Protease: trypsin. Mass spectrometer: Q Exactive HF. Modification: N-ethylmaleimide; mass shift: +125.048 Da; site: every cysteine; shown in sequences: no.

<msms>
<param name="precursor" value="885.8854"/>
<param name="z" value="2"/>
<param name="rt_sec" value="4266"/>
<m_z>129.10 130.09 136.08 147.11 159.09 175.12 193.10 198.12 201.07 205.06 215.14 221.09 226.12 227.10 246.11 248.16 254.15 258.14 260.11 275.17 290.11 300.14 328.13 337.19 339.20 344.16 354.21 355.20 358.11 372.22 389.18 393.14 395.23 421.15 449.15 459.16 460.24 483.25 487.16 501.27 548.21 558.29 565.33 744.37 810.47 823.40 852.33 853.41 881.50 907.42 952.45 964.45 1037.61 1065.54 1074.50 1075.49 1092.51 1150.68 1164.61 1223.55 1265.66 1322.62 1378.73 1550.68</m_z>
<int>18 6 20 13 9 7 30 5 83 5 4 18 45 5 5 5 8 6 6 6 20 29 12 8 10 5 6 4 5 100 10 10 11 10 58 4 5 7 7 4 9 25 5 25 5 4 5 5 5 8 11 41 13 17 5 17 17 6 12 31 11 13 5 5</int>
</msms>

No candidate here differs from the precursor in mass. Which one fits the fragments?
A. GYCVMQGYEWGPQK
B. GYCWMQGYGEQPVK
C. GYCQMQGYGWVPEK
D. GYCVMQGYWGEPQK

Which one? D, GYCVMQGYWGEPQK. b and y ions matched: 13 for A, 5 for B, 5 for C and 15 for D.

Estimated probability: 0.99
Peak identities: 147.11 y1, 275.17 y2, 372.22 y3, 501.27 y4, 558.29 y5, 744.37 y6, 907.42 y7, 964.45 y8, 1092.51 y9, 1223.55 y10, 1322.62 y11, 1550.68 y12, 221.09 b2, 449.15 b3, 548.21 b4, 129.10 y1-H2O, 130.09 y1-NH3, 258.14 y2-NH3, 354.21 y3-H2O, 355.20 y3-NH3, 483.25 y4-H2O, 1074.50 y9-H2O, 1075.49 y9-NH3, 193.10 a2, 421.15 a3, 198.12 int(PQ-CO), 226.12 int(PQ), 227.10 int(EP), 260.11 int(MQ), 300.14 int(CV-CO), 328.13 int(CV), 136.08 Y immonium, 159.09 W immonium